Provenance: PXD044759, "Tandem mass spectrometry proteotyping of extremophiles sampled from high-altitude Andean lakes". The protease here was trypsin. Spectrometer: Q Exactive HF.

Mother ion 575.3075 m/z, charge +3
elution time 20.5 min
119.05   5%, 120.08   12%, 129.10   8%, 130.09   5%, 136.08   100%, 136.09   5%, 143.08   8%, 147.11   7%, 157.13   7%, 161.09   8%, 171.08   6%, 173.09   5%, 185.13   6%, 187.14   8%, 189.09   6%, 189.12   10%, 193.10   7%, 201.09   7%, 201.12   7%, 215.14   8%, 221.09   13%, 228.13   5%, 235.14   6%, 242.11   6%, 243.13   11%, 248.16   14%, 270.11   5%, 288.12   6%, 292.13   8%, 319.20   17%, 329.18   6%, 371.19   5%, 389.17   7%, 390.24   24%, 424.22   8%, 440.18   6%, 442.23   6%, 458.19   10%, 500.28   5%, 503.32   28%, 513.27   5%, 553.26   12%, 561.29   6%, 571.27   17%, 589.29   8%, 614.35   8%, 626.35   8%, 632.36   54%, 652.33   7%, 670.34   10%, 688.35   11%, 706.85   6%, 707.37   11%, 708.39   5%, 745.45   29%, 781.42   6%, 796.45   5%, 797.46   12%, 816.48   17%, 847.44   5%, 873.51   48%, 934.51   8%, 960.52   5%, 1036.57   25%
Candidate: STAESIVYGALEIAATK
P(correct): 0.50
Other possibilities: STAESIVYGALELAATK - 0.50
The sequence fits with Ile and with Leu.
Peak annotations (best match): 129.10 -> y1-H2O; 130.09 -> y1-NH3; 136.08 -> imm. Y; 143.08 -> int AA; 147.11 -> y1; 157.13 -> int AL-CO; 161.09 -> a2; 171.08 -> b2-H2O; 173.09 -> int TA; 185.13 -> int AL; 189.09 -> b2; 193.10 -> int YG-CO; 201.09 -> int AE; 201.12 -> int SI; 215.14 -> int LE-CO; 221.09 -> int YG; 242.11 -> b3-H2O; 243.13 -> int LE; 248.16 -> y2; 270.11 -> int AES-H2O; 288.12 -> int AES; 292.13 -> int YGA; 319.20 -> y3; 371.19 -> int GALE; 389.17 -> b4; 390.24 -> y4; 458.19 -> b5-H2O; 503.32 -> y5; 571.27 -> b6-H2O; 589.29 -> b6; 614.35 -> y6-H2O; 632.36 -> y6; 670.34 -> b7-H2O; 688.35 -> b7; 745.45 -> y7; 816.48 -> y8; 873.51 -> y9; 1036.57 -> y10